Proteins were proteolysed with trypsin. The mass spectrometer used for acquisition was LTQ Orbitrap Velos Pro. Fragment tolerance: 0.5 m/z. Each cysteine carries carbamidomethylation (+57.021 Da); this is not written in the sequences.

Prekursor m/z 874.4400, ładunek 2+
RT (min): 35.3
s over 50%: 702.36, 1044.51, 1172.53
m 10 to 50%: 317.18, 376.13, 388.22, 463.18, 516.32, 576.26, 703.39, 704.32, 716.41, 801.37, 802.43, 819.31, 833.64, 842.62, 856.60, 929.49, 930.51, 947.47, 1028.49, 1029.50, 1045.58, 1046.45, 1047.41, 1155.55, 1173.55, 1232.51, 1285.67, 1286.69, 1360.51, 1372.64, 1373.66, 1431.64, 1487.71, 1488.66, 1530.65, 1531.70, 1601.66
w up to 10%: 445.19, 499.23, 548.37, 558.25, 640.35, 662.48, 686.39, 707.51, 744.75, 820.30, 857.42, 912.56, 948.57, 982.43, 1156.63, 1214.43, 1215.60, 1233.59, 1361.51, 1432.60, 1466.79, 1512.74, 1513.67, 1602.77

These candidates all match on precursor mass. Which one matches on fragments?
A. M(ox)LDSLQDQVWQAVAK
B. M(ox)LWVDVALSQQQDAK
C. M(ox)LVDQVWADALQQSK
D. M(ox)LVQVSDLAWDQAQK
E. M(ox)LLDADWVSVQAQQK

Answer: A, M(ox)LDSLQDQVWQAVAK. The number of matched b and y ions is 25 for A, 5 for B, 6 for C, 4 for D and 5 for E.

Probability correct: 99%
Peaks accounted for:
y3 317.18
b3 376.13
y4 388.22
b4-H2O 445.19
b4 463.18
y5-NH3 499.23
y5 516.32
a5 548.37
b5-H2O 558.25
b5 576.26
b6-H2O 686.39
y6 702.36
y6 isotope 703.39
b6 704.32
y7 801.37
y7 isotope 802.43
b7 819.31
b7 isotope 820.30
y8-NH3 912.56
y8 929.49
y8 isotope 930.51
b8 947.47
b8 isotope 948.57
b9-H2O 1028.49
b9-NH3 1029.50
y9 1044.51
y9 isotope 1045.58
b9 1046.45
b9 isotope 1047.41
y10-NH3 1155.55
y10-NH3 isotope 1156.63
y10 1172.53
y10 isotope 1173.55
b10-H2O 1214.43
b10 1232.51
b10 isotope 1233.59
y11 1285.67
y11 isotope 1286.69
b11 1360.51
b11 isotope 1361.51
y12 1372.64
y12 isotope 1373.66
b12 1431.64
b12 isotope 1432.60
y13 1487.71
y13 isotope 1488.66
b13-H2O 1512.74
b13-NH3 1513.67
b13 1530.65
b13 isotope 1531.70
b14 1601.66
b14 isotope 1602.77